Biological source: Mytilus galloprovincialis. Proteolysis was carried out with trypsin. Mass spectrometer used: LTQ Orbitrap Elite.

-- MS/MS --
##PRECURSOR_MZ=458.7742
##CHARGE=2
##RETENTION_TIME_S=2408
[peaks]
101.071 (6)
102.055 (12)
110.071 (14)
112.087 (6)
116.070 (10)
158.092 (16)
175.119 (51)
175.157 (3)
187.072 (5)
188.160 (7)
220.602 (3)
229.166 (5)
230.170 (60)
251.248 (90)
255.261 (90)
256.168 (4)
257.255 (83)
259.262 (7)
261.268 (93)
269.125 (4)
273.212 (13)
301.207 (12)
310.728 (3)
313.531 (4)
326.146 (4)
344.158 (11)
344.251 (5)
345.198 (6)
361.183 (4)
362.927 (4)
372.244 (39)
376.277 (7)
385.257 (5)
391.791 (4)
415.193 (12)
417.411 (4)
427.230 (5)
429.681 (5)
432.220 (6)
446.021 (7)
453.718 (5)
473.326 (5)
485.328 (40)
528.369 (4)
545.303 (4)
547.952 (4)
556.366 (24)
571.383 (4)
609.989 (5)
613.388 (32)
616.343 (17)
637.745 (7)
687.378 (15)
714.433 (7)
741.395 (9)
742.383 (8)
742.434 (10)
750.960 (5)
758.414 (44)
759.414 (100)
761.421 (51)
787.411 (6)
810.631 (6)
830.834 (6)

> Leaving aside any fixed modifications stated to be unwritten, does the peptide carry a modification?
Yes, namely a TMT 6/10/11-plex tag on the N-terminus.

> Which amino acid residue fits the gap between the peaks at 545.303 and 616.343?
Gap 71.040: alanine (A), residue mass 71.037.

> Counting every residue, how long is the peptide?
Residues: 7.

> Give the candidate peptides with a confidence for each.
1. (+229.16)-AALAGER (95%)

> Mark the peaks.
230.170 whole tag, 175.119 y1, 485.328 b3, 372.244 b2, 613.388 b5, 556.366 b4, 616.343 y6, 158.092 y1-NH3, 273.212 a1, 301.207 b1, 102.055 immonium E, 415.193 y4-NH3, 344.158 y3-NH3, 742.434 b6, 714.433 a6, 112.087 immonium R-NH3, 432.220 y4, 344.251 a2, 545.303 y5, 528.369 a4, 256.168 int ALA, 361.183 y3